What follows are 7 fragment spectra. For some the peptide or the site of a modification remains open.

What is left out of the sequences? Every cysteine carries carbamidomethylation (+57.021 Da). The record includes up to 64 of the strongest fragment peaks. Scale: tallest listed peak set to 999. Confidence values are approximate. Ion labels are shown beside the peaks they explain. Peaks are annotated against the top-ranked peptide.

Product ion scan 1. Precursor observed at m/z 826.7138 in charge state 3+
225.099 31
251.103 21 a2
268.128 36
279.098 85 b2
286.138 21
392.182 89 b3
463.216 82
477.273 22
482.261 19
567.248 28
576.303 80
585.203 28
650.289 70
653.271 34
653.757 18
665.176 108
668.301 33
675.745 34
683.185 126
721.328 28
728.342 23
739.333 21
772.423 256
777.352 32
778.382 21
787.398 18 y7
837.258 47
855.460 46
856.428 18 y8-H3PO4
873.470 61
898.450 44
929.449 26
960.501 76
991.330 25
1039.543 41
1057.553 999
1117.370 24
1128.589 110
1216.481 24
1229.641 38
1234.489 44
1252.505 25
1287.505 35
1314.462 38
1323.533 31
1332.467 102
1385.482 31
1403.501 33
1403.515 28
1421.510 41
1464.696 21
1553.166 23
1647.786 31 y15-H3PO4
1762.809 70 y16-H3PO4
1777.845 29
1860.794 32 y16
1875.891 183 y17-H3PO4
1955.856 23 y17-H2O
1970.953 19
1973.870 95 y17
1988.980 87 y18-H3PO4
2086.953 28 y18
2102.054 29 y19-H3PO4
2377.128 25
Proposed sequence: YDLILDEQAEDSK(+4.03)S(+79.97)SHSHTSK(+4.03)
Certainty: 0.50
Alternatives: YDLILDEQAEDS(+79.97)K(+4.03)SSHSHTSK(+4.03) 0.20; YDLILDEQAEDSK(+4.03)SSHS(+79.97)HTSK(+4.03) 0.05; YDLILDEQAEDSK(+4.03)SSHSHTS(+79.97)K(+4.03) 0.05
The doubt is over which residue is modified.
Neutral mass: 2477.120 Da

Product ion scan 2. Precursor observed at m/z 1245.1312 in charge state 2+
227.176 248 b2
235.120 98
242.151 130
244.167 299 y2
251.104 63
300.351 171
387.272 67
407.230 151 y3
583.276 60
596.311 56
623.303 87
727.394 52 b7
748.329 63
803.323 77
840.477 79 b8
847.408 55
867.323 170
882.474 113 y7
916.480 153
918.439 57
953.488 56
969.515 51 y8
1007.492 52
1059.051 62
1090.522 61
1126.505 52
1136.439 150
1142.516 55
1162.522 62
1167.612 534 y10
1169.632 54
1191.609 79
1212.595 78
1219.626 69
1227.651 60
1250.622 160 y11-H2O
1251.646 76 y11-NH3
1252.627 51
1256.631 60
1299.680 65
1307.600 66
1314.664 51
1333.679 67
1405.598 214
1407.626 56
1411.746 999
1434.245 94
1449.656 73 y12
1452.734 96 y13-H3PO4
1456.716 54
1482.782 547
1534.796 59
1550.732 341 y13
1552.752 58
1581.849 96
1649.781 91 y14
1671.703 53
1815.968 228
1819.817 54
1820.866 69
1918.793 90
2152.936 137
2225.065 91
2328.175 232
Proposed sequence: LIIQSN(+0.98)GLVTT(+79.97)TPTSSQFLYPK
Certainty: 0.85
Precursor mass error: -1.0 ppm; Neutral mass: 2488.248 Da; Order taken from the database: I3-G7, T11-T12, P13-T14, S16-L19, P21-K22

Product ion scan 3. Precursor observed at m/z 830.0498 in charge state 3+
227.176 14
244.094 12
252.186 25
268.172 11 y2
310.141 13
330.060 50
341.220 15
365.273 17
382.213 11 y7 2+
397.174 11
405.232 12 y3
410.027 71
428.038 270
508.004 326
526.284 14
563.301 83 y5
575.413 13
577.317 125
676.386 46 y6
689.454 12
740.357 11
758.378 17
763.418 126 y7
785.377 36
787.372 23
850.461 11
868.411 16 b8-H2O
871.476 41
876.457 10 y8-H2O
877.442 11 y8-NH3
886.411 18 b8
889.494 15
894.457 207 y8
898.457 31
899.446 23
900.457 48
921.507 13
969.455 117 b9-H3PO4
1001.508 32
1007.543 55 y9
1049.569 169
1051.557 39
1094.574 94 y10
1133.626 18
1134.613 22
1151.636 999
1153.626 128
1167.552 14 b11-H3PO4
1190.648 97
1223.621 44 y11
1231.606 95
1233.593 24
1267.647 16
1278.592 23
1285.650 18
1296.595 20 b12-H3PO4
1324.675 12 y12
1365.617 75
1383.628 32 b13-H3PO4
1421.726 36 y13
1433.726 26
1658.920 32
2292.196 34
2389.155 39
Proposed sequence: GELR(+6.02)S(+79.97)GSLT(+79.97)PTESIMSLGTHSR(+6.02)
Certainty: 0.60
Alternatives: GELR(+6.02)SGS(+79.97)LT(+79.97)PTESIMSLGTHSR(+6.02) 0.30
The doubt is over which residue is modified.
Neutral mass: 2487.128 Da

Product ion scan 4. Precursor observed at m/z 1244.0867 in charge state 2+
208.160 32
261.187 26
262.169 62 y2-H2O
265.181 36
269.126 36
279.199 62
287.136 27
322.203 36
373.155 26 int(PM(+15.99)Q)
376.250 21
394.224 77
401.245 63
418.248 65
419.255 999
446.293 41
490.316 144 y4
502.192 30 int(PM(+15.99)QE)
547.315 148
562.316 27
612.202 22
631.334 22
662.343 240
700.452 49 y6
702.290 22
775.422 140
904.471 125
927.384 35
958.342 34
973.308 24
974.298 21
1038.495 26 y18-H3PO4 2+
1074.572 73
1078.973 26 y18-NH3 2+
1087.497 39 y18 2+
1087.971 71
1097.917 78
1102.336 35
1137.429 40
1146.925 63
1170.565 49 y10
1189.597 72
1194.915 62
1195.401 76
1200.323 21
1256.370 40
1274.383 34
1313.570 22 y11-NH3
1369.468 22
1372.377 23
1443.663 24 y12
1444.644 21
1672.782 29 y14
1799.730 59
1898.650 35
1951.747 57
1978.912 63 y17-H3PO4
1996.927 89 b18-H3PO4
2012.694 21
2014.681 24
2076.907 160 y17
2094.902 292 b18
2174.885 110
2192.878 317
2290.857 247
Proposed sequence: LSLPM(+15.99)QETQLCSTDS(+79.97)PLPLEK(+4.03)
Certainty: 0.70
Alternatives: LSLPM(+15.99)QETQLCS(+79.97)TDSPLPLEK(+4.03) 0.10; LSLPM(+15.99)QETQLCST(+79.97)DSPLPLEK(+4.03) 0.05
The doubt is over which residue is modified.
Neutral mass: 2486.159 Da

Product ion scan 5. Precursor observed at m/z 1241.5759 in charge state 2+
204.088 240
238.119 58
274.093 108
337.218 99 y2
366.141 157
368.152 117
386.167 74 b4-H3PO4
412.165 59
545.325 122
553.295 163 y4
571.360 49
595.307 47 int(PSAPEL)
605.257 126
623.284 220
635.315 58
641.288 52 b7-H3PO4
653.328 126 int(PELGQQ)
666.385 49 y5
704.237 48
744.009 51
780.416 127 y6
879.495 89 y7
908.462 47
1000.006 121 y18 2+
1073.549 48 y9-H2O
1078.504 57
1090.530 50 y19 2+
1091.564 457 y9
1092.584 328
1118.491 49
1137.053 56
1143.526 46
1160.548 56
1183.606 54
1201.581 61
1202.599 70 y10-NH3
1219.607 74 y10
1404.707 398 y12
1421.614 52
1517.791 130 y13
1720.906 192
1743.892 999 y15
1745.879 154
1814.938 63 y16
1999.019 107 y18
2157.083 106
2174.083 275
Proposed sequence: QSST(+79.97)PSAPELGQQPDVNISEWK(+4.03)
Certainty: 0.60
Alternatives: QSS(+79.97)TPSAPELGQQPDVNISEWK(+4.03) 0.20; QS(+79.97)STPSAPELGQQPDVNISEWK(+4.03) 0.15
The doubt is over which residue is modified.
Neutral mass: 2481.137 Da

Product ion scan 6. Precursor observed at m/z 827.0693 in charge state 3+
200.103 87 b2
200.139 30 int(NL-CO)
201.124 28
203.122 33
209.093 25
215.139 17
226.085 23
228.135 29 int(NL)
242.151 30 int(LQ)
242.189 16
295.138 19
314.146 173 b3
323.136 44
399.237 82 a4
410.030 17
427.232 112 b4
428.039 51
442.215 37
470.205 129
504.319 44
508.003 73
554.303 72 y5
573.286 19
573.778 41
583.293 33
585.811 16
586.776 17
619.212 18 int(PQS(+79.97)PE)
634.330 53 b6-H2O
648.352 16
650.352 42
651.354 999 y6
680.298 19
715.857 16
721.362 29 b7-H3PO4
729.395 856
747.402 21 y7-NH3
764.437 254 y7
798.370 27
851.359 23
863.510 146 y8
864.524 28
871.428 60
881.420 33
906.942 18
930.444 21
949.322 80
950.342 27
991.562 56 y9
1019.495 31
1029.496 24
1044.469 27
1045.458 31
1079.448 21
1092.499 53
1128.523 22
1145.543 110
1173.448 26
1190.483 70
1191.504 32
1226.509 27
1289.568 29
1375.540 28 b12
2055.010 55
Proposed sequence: AQNLPQS(+79.97)PENTDLQVIPGSQTR(+6.02)
Certainty: 0.75
Alternatives: AQNLPQSPENT(+79.97)DLQVIPGSQTR(+6.02) 0.10
The doubt is over which residue is modified.
Neutral mass: 2478.186 Da

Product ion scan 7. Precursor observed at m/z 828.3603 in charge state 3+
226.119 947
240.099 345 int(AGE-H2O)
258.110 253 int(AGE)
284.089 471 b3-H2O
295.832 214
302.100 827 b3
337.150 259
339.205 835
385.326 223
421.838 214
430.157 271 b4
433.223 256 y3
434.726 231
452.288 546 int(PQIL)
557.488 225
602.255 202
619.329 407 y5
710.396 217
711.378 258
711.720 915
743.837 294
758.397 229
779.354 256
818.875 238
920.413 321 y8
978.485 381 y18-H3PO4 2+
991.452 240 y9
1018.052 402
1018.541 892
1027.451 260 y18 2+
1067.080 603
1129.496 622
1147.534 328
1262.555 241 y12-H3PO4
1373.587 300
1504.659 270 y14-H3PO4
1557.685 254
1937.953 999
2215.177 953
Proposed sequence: DGEQPQILLEDSS(+79.97)AGEDSVHDR(+6.02)
Certainty: 0.50
Alternatives: DGEQPQILLEDS(+79.97)SAGEDSVHDR(+6.02) 0.40
The doubt is over which residue is modified.
Neutral mass: 2482.059 Da

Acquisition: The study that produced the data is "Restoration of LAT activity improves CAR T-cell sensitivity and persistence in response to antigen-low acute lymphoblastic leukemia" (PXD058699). The analysed material came from Homo sapiens. Peptides were produced with trypsin as the protease. Acquisition instrument: Q Exactive HF-X. Charge deconvolution was applied to those fragments whose charge was readable.